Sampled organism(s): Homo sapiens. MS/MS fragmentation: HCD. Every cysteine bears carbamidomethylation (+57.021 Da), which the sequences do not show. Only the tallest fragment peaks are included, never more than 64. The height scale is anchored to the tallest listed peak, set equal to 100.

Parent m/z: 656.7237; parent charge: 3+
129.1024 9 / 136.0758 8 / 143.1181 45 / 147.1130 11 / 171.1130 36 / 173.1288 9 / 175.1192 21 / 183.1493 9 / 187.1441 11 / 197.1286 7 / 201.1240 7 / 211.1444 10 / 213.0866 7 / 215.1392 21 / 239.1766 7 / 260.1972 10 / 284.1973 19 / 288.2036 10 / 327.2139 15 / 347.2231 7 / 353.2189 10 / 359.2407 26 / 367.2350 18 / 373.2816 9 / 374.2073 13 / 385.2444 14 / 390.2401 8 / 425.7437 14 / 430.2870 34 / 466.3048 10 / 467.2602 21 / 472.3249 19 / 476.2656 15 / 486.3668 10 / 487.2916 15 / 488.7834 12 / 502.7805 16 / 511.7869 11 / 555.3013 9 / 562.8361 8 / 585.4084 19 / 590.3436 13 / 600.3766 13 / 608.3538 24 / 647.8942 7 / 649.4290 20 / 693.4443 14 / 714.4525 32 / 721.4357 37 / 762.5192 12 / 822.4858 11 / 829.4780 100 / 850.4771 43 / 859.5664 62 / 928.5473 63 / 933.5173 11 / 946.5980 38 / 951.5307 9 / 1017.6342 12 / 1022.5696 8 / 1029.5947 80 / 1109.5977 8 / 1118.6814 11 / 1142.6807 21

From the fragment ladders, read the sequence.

The precursor's neutral mass is 1967.149 Da, given m/z 656.7237 and charge 3+.

y ladder, starting at 19.018 for water plus a proton, read from the C-terminus:
y1 147.1130: +128.0952 = K
y2 260.1972: +113.0842 = L/I
y3 373.2816: +113.0844 = L/I
y4 486.3668: +113.0852 = L/I
y5 649.4290: +163.0622 = Y
y6 762.5192: +113.0902 = L/I
y7 859.5664: +97.0472 = P
y8 946.5980: +87.0316 = S
y9 1017.6342: +71.0362 = A
y10 1118.6814: +101.0472 = T
MH+ - last y ion: 849.48 = an unassigned stretch

With a proton (1.007) as the starting point, the b ladder from the N-terminus reads:
b2 171.1130: +170.1057 = a gap that may be A + V, or G + L/I (this step gives no order)
b3 327.2139: +156.1009 = R
b? 608.3538: +281.1399 = an unassigned stretch
b? 721.4357: +113.0819 = L/I
b? 850.4771: +129.0414 = E
b? 951.5307: +101.0536 = T
b? 1022.5696: +71.0389 = A
b? 1109.5977: +87.0281 = S

So far the sequence reads <gap 170.1057>R<gap 281.1399>LETASPLYLLLK, with masses in place of the unread parts. L stands for leucine or isoleucine, which have the same mass.

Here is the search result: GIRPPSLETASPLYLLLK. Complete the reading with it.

170.1057 Da is GI, whose residues add up to 170.106.
281.1399 Da is PPS, whose residues add up to 281.138.
Whole peptide: calculated 1967.146 Da, measured 1967.149.

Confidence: 0.99
Fragment annotation: 129.1024 [y(1)-H2O+], 136.0758 [Y immonium], 143.1181 [a(2)+], 147.1130 [y(1)+], 171.1130 [b(2)+], 173.1288 [internal-SL-CO], 183.1493 [internal-PL-CO], 187.1441 [y(3)++], 201.1240 [internal-SL], 211.1444 [internal-PL], 260.1972 [y(2)+], 327.2139 [b(3)+], 373.2816 [y(3)+], 374.2073 [internal-PLY], 390.2401 [internal-LYL], 425.7437 [b(8)++], 430.2870 [y(7)++], 467.2602 [b(9)-H2O++], 476.2656 [b(9)++], 486.3668 [y(4)+], 487.2916 [internal-PLYL], 502.7805 [b(10)-H2O++], 511.7869 [b(10)++], 555.3013 [b(11)++], 590.3436 [b(6)-H2O+], 600.3766 [internal-PLYLL], 608.3538 [b(6)+], 649.4290 [y(5)+], 693.4443 [a(7)+], 721.4357 [b(7)+], 762.5192 [y(6)+], 822.4858 [a(8)+], 850.4771 [b(8)+], 859.5664 [y(7)+], 933.5173 [b(9)-H2O+], 946.5980 [y(8)+], 951.5307 [b(9)+], 1017.6342 [y(9)+], 1022.5696 [b(10)+], 1109.5977 [b(11)+], 1118.6814 [y(10)+]